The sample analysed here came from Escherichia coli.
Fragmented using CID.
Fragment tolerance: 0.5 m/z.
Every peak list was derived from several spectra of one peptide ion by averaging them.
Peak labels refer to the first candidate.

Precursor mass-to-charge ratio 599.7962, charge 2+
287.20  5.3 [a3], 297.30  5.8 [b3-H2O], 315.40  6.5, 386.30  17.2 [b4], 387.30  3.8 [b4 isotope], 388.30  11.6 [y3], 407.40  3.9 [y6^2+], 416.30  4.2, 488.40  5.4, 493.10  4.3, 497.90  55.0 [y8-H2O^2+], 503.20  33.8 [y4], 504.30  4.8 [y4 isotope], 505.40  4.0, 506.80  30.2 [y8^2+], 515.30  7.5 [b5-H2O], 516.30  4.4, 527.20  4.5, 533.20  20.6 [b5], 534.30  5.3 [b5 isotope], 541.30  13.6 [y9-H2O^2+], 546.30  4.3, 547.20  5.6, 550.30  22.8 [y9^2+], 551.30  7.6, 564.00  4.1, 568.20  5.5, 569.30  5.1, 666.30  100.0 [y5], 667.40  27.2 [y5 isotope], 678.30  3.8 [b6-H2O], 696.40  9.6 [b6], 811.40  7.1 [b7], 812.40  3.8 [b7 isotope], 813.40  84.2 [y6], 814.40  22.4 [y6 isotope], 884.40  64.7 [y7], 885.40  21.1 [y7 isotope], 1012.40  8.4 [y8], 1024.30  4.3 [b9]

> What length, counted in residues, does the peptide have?
Peptide length = 10 residues.

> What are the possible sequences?
VSQAFYDNVR
Estimated probability: 99%
Alternatives: n/a

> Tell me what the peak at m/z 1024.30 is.
At m/z 1024.30: b9, corresponding to the first 9 residues (VSQAFYDNV), charge 1+.

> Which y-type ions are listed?
y3, y4, y5, y6, y7, y8 and y9.

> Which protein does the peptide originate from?
Diguanylate cyclase DosC (dosC, P0AA89), residues 356 to 365.